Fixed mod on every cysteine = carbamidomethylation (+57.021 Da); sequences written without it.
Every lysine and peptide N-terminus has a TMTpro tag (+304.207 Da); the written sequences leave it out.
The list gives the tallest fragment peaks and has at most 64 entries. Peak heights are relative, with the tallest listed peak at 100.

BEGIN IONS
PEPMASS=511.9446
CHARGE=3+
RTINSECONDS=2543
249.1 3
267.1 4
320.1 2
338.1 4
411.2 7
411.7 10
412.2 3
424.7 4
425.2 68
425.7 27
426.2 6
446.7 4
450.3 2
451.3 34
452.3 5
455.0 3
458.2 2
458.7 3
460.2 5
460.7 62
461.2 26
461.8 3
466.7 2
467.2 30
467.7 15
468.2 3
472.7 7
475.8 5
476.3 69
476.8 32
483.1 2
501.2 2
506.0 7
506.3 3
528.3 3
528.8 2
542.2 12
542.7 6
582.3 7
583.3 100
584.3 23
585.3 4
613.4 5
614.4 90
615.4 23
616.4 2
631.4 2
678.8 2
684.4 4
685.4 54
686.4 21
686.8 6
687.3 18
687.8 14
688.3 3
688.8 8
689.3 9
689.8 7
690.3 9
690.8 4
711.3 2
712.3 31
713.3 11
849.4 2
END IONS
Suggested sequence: YDEHAYK
Conf.: high, 99%
Modified residues: only the fixed ones
Elemental formula: C58[13C]14H106N12[15N]4O20
Measured neutral mass: 1532.812 Da
Fragment assignments: 411.7: y4++, 425.2: b4++, 451.3: y1+, 452.3: y1+ isotope, 460.7: b5++, 467.7: y5-NH3++ or y5-H2O++, 476.3: y5++, 542.2: b6++, 583.3: b2+, 584.3: b2+ isotope, 614.4: y2+, 615.4: y2+ isotope, 684.4: a3+, 685.4: y3+, 686.4: y3+ isotope, 712.3: b3+, 713.3: b3+ isotope, 849.4: b4+

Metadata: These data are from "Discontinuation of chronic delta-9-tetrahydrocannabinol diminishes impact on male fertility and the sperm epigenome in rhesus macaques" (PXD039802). Derived from Macaca mulatta. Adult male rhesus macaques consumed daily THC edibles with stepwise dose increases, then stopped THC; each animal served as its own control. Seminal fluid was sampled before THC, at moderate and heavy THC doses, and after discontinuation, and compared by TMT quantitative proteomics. Digested with trypsin. Note that the instrument was Orbitrap Fusion. Expect fragment mass errors of up to 0.5 m/z.